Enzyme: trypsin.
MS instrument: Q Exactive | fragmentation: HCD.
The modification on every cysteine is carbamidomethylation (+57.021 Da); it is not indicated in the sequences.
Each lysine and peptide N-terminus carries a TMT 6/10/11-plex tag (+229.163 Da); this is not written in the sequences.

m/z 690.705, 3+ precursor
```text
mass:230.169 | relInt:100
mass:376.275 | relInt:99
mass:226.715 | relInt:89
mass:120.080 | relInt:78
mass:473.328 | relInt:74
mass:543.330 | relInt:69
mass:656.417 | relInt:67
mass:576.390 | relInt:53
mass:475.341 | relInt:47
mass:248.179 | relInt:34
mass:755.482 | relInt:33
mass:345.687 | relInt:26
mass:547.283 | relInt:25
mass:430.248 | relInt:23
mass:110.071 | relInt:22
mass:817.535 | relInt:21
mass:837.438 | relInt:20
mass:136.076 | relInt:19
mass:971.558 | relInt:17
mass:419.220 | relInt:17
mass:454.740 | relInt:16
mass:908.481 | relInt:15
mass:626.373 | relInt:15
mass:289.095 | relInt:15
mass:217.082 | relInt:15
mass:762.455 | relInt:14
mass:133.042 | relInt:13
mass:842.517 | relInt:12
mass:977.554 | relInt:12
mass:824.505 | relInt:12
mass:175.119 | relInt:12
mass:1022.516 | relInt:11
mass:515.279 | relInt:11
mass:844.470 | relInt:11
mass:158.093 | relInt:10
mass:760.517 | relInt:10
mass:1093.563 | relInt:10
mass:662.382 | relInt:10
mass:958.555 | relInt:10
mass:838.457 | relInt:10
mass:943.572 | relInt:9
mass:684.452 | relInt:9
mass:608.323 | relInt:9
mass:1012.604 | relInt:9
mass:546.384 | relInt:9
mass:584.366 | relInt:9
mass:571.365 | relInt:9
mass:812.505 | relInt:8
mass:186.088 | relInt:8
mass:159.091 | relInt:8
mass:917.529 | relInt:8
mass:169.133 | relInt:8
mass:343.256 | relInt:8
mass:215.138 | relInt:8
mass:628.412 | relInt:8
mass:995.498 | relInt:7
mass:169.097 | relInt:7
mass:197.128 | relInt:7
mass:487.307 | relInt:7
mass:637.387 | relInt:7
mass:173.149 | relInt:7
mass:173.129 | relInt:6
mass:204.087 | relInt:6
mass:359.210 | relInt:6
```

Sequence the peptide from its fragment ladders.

Given a precursor m/z of 690.705 and a charge of 3+, the neutral mass equals 2069.093 Da.

y series, read from the C-terminus, beginning at water plus a proton (19.018):
y1 376.275: +357.257 = K(+229.16)
y2 475.341: +99.066 = V
y3 576.390: +101.049 = T
y5 760.517: +184.127 = a gap (could be A + L/I, in either order)
y6 817.535: +57.018 = G
y7 977.554: +160.019 = C(+57.02)
Delta (MH+ - last y): 1092.55 = an unread stretch

b ladder, starting at 1.007 for a proton, read from the N-terminus:
b1 359.210: +358.203 = E with the terminal +229.16
b2 430.248: +71.038 = A
b3 543.330: +113.082 = L/I
b5 837.438: +294.108 = a gap (could be F + M(+15.99), or M + Y, in either order)
b6 908.481: +71.043 = A
b7 1022.516: +114.035 = N
b8 1093.563: +71.047 = A

That gives EAL[gap 294.108]ANACG[gap 184.127]TVK; these steps do not settle the rest. Read L as L or I.

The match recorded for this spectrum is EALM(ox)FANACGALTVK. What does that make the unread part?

Gap 294.108 -> M(ox)F (294.104)
Gap 184.127 -> AL (184.121)
Whole peptide: calculated 2069.106 Da, measured 2069.093.

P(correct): 0.99
Peak annotations: 230.17 [intact tag], 376.28 [y1], 120.08 [Imm-F], 543.33 [b3], 576.39 [y3], 475.34 [y2], 430.25 [b2], 817.54 [y6], 837.44 [b5], 908.48 [b6], 626.37 [b4-CH4SO], 289.10 [internal ACG], 133.04 [Imm-C(cam)], 977.55 [y7], 1022.52 [b7], 844.47 [b6-CH4SO], 760.52 [y5], 1093.56 [b8], 359.21 [b1]
Likely interfering peptide: VIEIQAETPVSEAVK [z=3] - 546.38 [y3], 571.37 [b3], 684.45 [b4], 762.46 [y5], 812.51 [b5]